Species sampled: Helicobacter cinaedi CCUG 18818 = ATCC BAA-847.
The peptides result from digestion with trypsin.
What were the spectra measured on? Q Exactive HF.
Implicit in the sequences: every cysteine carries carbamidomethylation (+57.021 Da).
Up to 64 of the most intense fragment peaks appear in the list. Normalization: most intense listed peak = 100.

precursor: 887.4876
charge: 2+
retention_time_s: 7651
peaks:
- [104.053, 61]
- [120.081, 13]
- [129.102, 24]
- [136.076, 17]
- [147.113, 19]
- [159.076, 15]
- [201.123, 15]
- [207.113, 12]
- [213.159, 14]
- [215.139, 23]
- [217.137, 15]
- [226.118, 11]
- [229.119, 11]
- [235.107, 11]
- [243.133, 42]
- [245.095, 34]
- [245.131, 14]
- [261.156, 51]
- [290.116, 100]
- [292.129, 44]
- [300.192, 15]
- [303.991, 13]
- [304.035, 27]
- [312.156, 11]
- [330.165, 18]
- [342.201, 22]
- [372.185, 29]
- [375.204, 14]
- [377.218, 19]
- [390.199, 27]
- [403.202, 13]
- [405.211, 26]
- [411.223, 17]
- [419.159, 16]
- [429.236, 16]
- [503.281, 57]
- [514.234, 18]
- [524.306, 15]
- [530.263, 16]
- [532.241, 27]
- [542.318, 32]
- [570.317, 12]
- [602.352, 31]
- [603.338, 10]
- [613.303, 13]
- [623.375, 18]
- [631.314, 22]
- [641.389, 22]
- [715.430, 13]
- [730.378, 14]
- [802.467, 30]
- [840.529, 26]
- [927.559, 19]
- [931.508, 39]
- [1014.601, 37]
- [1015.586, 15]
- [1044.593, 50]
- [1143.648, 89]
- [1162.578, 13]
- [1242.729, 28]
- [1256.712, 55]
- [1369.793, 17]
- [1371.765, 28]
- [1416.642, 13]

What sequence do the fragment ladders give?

Precursor m/z 887.4876 at 2+ works out to 1772.961 Da neutral mass.

Series: y; read from: C-terminus; start: water plus a proton (19.018):
y1 147.113: +128.095 = K
y2 261.156: +114.043 = N
y3 390.199: +129.043 = E
y4 503.281: +113.082 = L/I
y5 602.352: +99.071 = V
y6 715.430: +113.078 = L/I
y7 802.467: +87.037 = S
y8 931.508: +129.041 = E
y9 1044.593: +113.085 = L/I
y10 1143.648: +99.055 = V
y11 1242.729: +99.081 = V
y12 1371.765: +129.036 = E
Intact peptide (MH+) less the final y ion: 402.20 = a stretch that the mass alone does not identify

b ions in order from the N-terminus, measured from a proton (1.007):
b2 159.076: +158.069 = maybe A + S, or G + T; order not shown
b3 290.116: +131.040 = M
b4 403.202: +113.086 = L/I
b5 532.241: +129.039 = E
b6 631.314: +99.073 = V
b7 730.378: +99.064 = V

Putting the steps together: <gap 158.069>MLEVVLESLVLENK. This is not a full sequence. I and L are not distinguished.

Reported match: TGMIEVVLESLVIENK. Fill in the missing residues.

158.069: TG, 158.069 by calculation
Peptide mass: 1772.959 Da (calculated).

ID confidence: 99%
Peak annotations: M immonium at 104.053; y1-H2O at 129.102; y1 at 147.113; b2 at 159.076; internal SL at 201.123; internal VL at 213.159; internal IE-CO at 215.139; internal MI-CO at 217.137; internal EV at 229.119; internal IE at 243.133; internal MI at 245.131; y2 at 261.156; b3 at 290.116; internal SLV at 300.192; internal LES-H2O at 312.156; internal LES at 330.165; internal IEV at 342.201; y3-H2O at 372.185; a4 at 375.204; y3 at 390.199; b4 at 403.202; internal VLES at 429.236; y4 at 503.281; b5-H2O at 514.234; b5 at 532.241; y5 at 602.352; b6-H2O at 613.303; b6 at 631.314; y6 at 715.430; b7 at 730.378; y7 at 802.467; y8 at 931.508; y9 at 1044.593; y10 at 1143.648; y11 at 1242.729; y12 at 1371.765
Probably co-isolated: AYGLILESSPLAGLLTR (2+, m/z 887.51): b2 at 235.107; b3 at 292.129; b4 at 405.211; y8 at 840.529; y9 at 927.559; y12 at 1256.712